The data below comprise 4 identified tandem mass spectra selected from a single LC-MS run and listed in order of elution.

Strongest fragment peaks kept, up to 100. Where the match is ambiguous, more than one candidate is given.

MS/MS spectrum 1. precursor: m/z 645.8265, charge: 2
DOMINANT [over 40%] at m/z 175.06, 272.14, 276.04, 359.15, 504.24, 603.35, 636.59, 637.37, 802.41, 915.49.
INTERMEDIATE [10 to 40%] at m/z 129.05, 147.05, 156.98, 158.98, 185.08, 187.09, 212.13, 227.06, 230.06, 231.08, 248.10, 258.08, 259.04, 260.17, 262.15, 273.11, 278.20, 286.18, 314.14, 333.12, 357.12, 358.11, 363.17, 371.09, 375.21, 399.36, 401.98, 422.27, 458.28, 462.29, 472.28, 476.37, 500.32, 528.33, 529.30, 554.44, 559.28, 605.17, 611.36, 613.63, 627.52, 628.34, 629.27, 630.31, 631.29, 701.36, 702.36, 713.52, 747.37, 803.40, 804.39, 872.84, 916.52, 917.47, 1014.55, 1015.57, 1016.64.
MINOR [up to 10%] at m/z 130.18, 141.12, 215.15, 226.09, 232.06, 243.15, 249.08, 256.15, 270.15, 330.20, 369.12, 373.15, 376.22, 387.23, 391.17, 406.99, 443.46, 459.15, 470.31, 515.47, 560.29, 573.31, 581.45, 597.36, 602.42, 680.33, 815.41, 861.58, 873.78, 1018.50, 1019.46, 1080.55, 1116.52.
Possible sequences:
  QFVLTAAHCSGR via the M+1 peak | confident
Modifications: none; Monoisotopic mass: 1288.6346 Da; Share of listed intensity explained: 33%; Bond coverage: 9 of 11
Identified fragments:
y8: 802.41
precursor-H2O²⁺: 636.59
y9: 915.49
y1: 175.06
b2: 276.04
y10: 1014.55
a2: 248.10
y7: 701.36
y6: 630.31
y9 iso1: 916.52
b3: 375.21
y8 iso1: 803.40
y5: 559.28
b2-H2O: 258.08
y9²⁺: 458.28
y7 iso1: 702.36
y4: 422.27
y6 iso1: 631.29
b3 iso1: 376.22
y2-NH3: 215.15
y5 iso1: 560.29
y11²⁺: 581.45
b4-H2O: 470.31

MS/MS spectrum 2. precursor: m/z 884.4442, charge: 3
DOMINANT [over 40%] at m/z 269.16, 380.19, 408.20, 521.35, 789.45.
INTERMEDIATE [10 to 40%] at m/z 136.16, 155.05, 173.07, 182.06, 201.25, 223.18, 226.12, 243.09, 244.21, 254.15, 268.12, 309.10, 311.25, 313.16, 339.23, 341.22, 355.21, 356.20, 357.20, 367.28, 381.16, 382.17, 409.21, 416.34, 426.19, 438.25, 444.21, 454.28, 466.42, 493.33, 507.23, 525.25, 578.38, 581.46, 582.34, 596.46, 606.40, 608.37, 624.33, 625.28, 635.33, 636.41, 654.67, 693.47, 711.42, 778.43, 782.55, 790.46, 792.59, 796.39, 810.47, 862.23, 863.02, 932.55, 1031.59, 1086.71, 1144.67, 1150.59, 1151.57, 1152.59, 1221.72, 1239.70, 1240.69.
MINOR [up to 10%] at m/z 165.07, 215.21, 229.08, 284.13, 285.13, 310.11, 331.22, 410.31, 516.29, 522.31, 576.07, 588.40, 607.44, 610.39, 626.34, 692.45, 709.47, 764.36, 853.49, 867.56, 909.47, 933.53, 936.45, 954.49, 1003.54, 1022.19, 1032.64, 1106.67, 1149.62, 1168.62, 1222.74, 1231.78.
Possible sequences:
  SLDGAPIGVVDQSPPGEGSVPGPGVISY | confident
Modifications: none; Monoisotopic mass: 2650.3126 Da; Share of listed intensity explained: 28%; Bond coverage: 12 of 27
Identified fragments:
y8: 789.45
y2: 269.16
y1: 182.06
b2: 201.25
y8 iso1: 790.46
b5-H2O: 426.19
b9: 810.47
b13: 1239.70
b12: 1152.59
b4-H2O: 355.21
imm Y: 136.16
b8: 711.42
y6: 635.33
b5: 444.21
b13 iso1: 1240.69
y7: 692.45
b10: 909.47
y1-NH3: 165.07

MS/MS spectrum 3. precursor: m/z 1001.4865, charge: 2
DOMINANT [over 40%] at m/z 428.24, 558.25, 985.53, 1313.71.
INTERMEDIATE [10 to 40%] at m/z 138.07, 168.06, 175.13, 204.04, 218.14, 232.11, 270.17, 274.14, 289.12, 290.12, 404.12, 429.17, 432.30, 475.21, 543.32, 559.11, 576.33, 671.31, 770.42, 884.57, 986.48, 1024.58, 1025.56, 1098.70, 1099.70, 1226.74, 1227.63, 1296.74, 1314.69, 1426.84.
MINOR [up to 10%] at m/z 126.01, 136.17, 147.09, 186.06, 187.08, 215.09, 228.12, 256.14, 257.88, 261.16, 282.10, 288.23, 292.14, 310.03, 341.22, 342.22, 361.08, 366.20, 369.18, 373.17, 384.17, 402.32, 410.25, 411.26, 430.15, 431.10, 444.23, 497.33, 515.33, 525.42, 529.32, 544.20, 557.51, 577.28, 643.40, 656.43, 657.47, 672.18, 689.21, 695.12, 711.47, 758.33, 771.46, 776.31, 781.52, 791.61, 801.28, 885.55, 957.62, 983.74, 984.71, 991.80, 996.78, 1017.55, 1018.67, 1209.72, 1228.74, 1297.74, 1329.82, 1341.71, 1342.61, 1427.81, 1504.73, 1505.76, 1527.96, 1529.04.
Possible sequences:
  [+43.0058]-ACADATLSQITNNIDPVGR | probable
Modifications: carbamylation on the N-terminus; Monoisotopic mass: 2000.9586 Da; Share of listed intensity explained: 62%; Bond coverage: 16 of 18
Identified fragments:
y4: 428.24
y12: 1313.71
b6-H2O: 558.25
y9: 985.53
b7-H2O: 671.31
b4: 404.12
y10: 1098.70
y2: 232.11
y11: 1226.74
b5: 475.21
y5: 543.32
y12 iso1: 1314.69
y9 iso1: 986.48
b6: 576.33
y13: 1426.84
y11 iso1: 1227.63
y4 iso1: 429.17
y1: 175.13
b3: 289.12
b2: 218.14
y8: 884.57
y7: 770.42
y12-NH3: 1296.74
b6-H2O iso1: 559.11
y10 iso1: 1099.70
y5 iso1: 544.20
y6: 656.43
y14: 1527.96
b8: 776.31
b7-H2O iso1: 672.18
b10: 1017.55
y11-NH3: 1209.72
b7: 689.21
y13 iso1: 1427.81
a3: 261.16
y14 iso1: 1529.04
y2-NH3: 215.09
b6 iso1: 577.28
y8 iso1: 885.55
b8-H2O: 758.33
y4-H2O: 410.25
b10 iso1: 1018.67
y12-NH3 iso1: 1297.74

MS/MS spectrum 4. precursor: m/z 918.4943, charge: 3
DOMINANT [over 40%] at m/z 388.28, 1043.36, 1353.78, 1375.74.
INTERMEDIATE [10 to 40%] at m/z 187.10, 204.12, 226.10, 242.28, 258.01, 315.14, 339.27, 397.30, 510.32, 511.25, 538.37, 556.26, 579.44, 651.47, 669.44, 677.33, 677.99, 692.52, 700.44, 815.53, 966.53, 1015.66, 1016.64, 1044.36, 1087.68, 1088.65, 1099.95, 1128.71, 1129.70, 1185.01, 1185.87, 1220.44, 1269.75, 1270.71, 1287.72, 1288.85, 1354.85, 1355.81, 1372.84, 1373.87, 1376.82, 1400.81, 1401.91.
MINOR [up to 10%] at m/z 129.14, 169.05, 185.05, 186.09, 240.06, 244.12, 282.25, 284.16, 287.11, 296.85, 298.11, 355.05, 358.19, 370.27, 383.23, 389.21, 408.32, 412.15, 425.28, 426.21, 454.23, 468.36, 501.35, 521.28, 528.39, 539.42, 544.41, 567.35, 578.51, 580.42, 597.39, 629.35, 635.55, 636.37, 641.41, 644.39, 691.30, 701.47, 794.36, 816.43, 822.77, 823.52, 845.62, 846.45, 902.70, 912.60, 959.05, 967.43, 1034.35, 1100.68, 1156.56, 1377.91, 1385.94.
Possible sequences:
  GAGEAGLLPALDLSIPQLSLDAQLPSGK + a sodium ion in place of a proton (+21.982 Da) (site open) | probable
Identified fragments:
y20²⁺: 1043.36
y4: 388.28
y13: 1353.78
y13 iso1: 1354.85
y21²⁺: 1099.95
b14-H2O: 1269.75
b15: 1400.81
y10: 1015.66
y8: 815.53
y23²⁺: 1185.01
b14-H2O iso1: 1270.71
y11: 1128.71
y7: 700.44
b7-H2O: 538.37
b8: 669.44
y24²⁺: 1220.44
b14: 1287.72
b4: 315.14
b8-H2O: 651.47
y11 iso1: 1129.70
y2: 204.12
b12: 1087.68
b14 iso1: 1288.85
y10 iso1: 1016.64
b7: 556.26
b12 iso1: 1088.65
y4 iso1: 389.21
y22²⁺: 1156.56
y8 iso1: 816.43
b3 or y2-H2O: 186.09
y5: 501.35
y7 iso1: 701.47
a8: 641.41
y4-H2O: 370.27
y8²⁺: 408.32
y6: 629.35
b14-H2O²⁺: 635.55
a7: 528.39
b7-H2O iso1: 539.42
precursor-H2O³⁺: 912.60
b6-H2O: 425.28
y17²⁺: 902.70
b14²⁺: 644.39
y18²⁺: 959.05
a5: 358.19

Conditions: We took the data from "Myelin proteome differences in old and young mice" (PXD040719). Biological source: Mus musculus. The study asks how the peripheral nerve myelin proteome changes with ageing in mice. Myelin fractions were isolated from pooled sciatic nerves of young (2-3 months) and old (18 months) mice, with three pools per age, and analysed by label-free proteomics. The sample: strain: C57BL/6J; material: sciatic nerve myelin fraction (pooled nerves); extract: myelin isolated by sucrose gradient ultracentrifugation. Cleaved with trypsin. Acquisition details: instrument Orbitrap Fusion Lumos, fragmentation HCD. Fragments were measured at unit resolution, so match them within 0.5 m/z.